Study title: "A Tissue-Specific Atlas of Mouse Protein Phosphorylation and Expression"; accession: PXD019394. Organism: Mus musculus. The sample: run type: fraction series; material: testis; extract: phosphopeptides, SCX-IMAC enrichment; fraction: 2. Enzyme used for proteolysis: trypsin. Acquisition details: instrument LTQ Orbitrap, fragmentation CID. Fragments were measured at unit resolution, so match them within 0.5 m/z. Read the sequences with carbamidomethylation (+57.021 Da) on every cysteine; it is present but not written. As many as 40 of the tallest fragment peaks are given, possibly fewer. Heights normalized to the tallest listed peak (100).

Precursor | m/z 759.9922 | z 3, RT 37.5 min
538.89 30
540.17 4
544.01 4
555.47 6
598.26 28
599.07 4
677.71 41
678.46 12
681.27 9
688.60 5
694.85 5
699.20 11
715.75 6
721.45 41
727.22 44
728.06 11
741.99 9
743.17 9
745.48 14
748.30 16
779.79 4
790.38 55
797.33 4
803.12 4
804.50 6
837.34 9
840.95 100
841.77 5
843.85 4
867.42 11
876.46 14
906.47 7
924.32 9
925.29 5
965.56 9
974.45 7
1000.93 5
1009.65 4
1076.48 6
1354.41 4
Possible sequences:
#1 VCAPVATPQPT(ph)PPCS(ph)PSPVR	0.65
#2 VCAPVATPQPT(ph)PPCSPS(ph)PVR	0.25
Localization is not certain.
Matched peaks, taking the likeliest candidate: 840.95 is y14^2, 790.38 is y13^2, 727.22 is parent-H3PO4^3, 677.71 is y11^2, 538.89 is y9^2, 598.26 is b6, 876.46 is y15^2, 699.20 is b7, 867.42 is y15-H2O^2, 741.99 is y12^2, 965.56 is y17-H2O^2, 924.32 is b9, 681.27 is b7-H2O, 906.47 is b9-H2O, 974.45 is y17^2, 1076.48 is y9, 1000.93 is y18-H2O^2, 599.07 is b6 isotope, 1354.41 is y11